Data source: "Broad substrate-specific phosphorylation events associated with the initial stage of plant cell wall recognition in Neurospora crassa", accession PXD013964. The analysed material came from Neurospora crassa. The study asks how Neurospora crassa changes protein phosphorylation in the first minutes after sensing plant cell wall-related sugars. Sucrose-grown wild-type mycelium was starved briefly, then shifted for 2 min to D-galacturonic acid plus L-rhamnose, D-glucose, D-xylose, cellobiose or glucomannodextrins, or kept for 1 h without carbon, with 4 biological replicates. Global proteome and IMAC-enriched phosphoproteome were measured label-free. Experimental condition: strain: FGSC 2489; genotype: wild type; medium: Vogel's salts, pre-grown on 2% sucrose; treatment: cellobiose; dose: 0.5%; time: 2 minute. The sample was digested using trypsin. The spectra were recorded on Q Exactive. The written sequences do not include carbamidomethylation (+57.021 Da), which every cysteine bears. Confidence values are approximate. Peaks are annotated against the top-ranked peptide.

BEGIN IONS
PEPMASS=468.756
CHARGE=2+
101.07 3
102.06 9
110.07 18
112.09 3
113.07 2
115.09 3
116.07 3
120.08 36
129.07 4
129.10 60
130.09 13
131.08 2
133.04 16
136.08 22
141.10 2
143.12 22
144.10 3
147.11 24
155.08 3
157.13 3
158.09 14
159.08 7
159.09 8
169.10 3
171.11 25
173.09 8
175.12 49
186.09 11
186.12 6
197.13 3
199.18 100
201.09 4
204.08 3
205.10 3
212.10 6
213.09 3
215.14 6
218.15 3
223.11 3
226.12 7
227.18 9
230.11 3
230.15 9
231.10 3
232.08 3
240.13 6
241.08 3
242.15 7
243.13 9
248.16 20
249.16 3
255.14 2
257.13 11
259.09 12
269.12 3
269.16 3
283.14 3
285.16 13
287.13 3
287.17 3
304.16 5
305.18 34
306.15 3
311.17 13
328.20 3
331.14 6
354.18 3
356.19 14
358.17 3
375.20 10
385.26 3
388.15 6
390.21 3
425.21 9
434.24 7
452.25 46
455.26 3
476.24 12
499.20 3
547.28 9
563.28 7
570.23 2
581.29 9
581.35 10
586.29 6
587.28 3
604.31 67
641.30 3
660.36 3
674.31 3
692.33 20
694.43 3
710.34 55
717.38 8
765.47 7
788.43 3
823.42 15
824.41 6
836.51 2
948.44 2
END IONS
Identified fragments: a2+ 199.18; y1-H2O+ 129.10; y6+ 710.34; y4+ 452.25; Imm-F 120.08; y3+ 305.18; y1+ 147.11; y2+ 248.16; y6-H2O+ 692.33; y7+ 823.42; y1-NH3+ 130.09; y2-H2O+ 230.15; b2+ 227.18; Imm-E 102.06; y5-H2O+ 563.28; y4-H2O+ 434.24; y3-H2O+ 287.17; int. FGT 306.15
Suggested sequence: LIEEFGTK [0.99]
Molecular formula: C43H69N9O14
Bonds covered: 6 of 7
Protein match: Tryptophan--tRNA ligase, cytoplasmic (trp-5, Q1K6W9)
Residues: 52-59
Protein's organism: Neurospora crassa
Precursor neutral mass: 935.497 Da